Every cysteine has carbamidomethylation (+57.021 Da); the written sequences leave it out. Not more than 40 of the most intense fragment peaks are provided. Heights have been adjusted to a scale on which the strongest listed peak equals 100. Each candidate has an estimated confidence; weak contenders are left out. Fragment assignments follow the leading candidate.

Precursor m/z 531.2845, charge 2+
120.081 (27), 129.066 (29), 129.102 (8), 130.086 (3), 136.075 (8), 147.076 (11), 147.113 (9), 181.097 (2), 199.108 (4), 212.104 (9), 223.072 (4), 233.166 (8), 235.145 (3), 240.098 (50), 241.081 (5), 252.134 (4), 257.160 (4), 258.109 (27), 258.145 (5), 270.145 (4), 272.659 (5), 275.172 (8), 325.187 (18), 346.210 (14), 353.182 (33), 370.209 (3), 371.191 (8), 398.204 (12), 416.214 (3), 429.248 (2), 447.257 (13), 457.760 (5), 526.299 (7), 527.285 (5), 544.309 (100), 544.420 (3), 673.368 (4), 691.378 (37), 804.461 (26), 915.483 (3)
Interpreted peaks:
immonium F: 120.081
y1-18: 129.102
y1-17: 130.086
y1: 147.113
internal-PT-18: 181.097
internal-PT: 199.108
b2-18: 240.098
b2-17: 241.081
internal-PTA-18: 252.134
y2-18: 257.160
b2: 258.109
y2-17: 258.145
internal-PTA: 270.145
y5(2+): 272.659
y2: 275.172
y3: 346.210
b3-18: 353.182
b3: 371.191
internal-PTAQ: 398.204
y4-18: 429.248
y4: 447.257
y8-18(2+): 457.760
y5-18: 526.299
y5-17: 527.285
y5: 544.309
y6-18: 673.368
y6: 691.378
y7: 804.461
Top hit: EQLFPTAQK (0.99)
Mods: none
Formula: C48H76N12O15
Monoisotopic mass: 1060.5553 Da
Explained intensity: 81%
Cleavages seen: 7 of 8
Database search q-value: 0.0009
Protein: Saposin A-type domain-containing protein (RvY_05276-1, A0A1D1UY61)
Position in protein: 60-68
Observed mass: 1060.554 Da
Residues whose order the peaks leave open: E1-Q2

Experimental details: The study covers Ramazzottius varieornatus and Hypsibius exemplaris. Conditions of this sample: material: storage cells; treatment: starved 48 h. Enzyme: trypsin. Measured on Orbitrap Exploris 480 (HCD).